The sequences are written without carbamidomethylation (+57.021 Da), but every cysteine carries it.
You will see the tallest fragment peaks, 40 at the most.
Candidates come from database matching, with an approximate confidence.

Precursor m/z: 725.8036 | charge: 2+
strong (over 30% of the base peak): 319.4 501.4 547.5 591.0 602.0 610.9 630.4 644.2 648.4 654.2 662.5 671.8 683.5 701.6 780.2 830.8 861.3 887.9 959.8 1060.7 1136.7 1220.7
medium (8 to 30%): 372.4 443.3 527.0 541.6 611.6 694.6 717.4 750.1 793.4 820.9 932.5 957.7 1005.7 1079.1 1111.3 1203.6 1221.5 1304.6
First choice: SE(me)CTEEAEEGPAK
How sure: 90%
Elemental formula: C57H91N15O27S; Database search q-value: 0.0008; Taxon: Homo sapiens; Observed mass: 1449.593 Da; Order taken from the database: S1-E2, P11-A12
Interpreted peaks: 372.4 (y4+), 501.4 (y5+), 630.4 (y6+), 701.6 (y7+), 959.8 (y9+), 1060.7 (y10+), 1220.7 (y11+), 610.9 (y11++), 1136.7 (b10+), 1304.6 (b12+), 1203.6 (y11-NH3+), 932.5 (b8-H2O+)

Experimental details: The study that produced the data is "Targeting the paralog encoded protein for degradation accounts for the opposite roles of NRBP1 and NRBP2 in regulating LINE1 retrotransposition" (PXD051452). This sample is of Homo sapiens origin. Sample conditions: strain: MCF-7; material: cells; extract: immunoprecipitate, in-gel trypsin digest. For digestion, trypsin was used. MS2 resolution: low (0.5 m/z tolerance).